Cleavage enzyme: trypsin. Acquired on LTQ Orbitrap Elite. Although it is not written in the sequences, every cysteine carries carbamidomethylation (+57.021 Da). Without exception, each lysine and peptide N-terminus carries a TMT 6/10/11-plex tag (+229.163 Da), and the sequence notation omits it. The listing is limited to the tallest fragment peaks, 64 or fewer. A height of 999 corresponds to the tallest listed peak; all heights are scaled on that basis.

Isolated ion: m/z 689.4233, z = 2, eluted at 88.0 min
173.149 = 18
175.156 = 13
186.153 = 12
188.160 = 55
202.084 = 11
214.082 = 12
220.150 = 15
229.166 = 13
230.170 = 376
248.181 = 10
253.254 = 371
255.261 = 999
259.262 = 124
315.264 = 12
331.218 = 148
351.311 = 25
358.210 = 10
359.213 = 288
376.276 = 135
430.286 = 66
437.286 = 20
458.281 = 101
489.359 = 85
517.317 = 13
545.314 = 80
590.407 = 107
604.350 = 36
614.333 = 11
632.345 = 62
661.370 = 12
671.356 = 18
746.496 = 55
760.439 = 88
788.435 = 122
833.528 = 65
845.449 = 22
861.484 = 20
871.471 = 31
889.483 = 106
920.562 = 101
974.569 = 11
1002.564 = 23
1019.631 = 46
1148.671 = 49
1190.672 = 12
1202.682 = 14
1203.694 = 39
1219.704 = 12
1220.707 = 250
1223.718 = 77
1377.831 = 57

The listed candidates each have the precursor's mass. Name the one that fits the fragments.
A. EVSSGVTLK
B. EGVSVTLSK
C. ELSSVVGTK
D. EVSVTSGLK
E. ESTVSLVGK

Selected: A, EVSSGVTLK.

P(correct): 0.99
Fragment assignments:
376.276	y1
489.359	y2
590.407	y3
746.496	y5
833.528	y6
920.562	y7
1019.631	y8
359.213	b1
458.281	b2
545.314	b3
632.345	b4
788.435	b6
889.483	b7
1002.564	b8
614.333	b4-H2O
671.356	b5-H2O
871.471	b7-H2O
331.218	a1
430.286	a2
517.317	a3
604.350	a4
760.439	a6
861.484	a7
974.569	a8
1377.831	prec
230.170	tag ion